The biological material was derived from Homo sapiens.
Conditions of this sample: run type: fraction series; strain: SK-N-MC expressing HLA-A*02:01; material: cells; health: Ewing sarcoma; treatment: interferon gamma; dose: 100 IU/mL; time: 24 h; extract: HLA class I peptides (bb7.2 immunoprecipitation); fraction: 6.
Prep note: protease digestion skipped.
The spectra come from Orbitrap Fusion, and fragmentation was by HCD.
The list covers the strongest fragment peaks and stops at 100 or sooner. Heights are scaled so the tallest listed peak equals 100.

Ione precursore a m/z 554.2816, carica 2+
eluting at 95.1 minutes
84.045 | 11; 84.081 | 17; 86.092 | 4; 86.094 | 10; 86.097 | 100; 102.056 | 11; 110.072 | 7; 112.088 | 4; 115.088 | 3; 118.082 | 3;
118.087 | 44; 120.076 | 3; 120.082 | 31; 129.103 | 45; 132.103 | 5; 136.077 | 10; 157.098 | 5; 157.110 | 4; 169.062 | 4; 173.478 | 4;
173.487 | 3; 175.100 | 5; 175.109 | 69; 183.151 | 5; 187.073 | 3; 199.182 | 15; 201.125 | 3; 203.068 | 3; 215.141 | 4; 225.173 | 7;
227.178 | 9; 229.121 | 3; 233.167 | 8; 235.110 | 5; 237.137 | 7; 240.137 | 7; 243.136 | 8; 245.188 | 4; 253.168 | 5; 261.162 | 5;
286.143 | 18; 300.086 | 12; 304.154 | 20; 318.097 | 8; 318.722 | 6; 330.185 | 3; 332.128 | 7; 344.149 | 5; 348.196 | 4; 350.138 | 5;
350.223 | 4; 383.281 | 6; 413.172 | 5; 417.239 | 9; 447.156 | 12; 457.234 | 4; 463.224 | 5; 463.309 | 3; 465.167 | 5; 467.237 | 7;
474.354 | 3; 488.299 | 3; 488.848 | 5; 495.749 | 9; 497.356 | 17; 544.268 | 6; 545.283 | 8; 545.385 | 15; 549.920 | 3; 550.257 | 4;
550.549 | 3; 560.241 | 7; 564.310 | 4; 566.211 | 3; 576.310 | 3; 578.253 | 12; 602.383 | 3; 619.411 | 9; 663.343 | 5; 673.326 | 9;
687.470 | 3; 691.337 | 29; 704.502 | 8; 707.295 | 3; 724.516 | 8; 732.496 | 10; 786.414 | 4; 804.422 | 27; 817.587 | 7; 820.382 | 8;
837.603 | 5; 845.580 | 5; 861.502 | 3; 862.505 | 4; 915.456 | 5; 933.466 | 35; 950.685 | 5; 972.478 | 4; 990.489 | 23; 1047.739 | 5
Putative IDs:
  ILDDSFIEGV (prob. 0.99)
PTMs: none; Elemental formula: C50H78N10O18; Monoisotopic mass: 1106.5496 Da; Precursor mass error: -0.8 ppm; Bond coverage: 7 of 9; Observed mass: 1106.549 Da; Order taken from the database: none
Fragment annotation:
imm(E-H2O)	84.045
imm(L/I)	86.097
imm(E)	102.056
y(1)	118.087
imm(F)	120.082
y(2)-H2O	157.098
int. EG-H2O	169.062
y(2)	175.109
int. EG	187.073
a(2)	199.182
int. LD-CO	201.125
int. DS	203.068
int. IE-CO	215.141
b(2)	227.178
int. LD	229.121
int. FI-CO	233.167
int. SF	235.110
int. IE	243.136
int. FI	261.162
y(3)-H2O	286.143
int. DDS-H2O	300.086
y(3)	304.154
int. DDS	318.097
int. SFI-H2O	330.185
int. DSF-H2O	332.128
int. LDD	344.149
int. SFI	348.196
int. DSF	350.138
y(4)	417.239
b(4)	457.234
int. DSFI	463.224
int. DDSF	465.167
b(5)	544.268
prec-H2O^2	545.283
y(5)	564.310
a(6)	663.343
b(6)-H2O	673.326
b(6)	691.337
b(7)-H2O	786.414
b(7)	804.422
b(8)-H2O	915.456
b(8)	933.466
b(9)-H2O	972.478
b(9)	990.489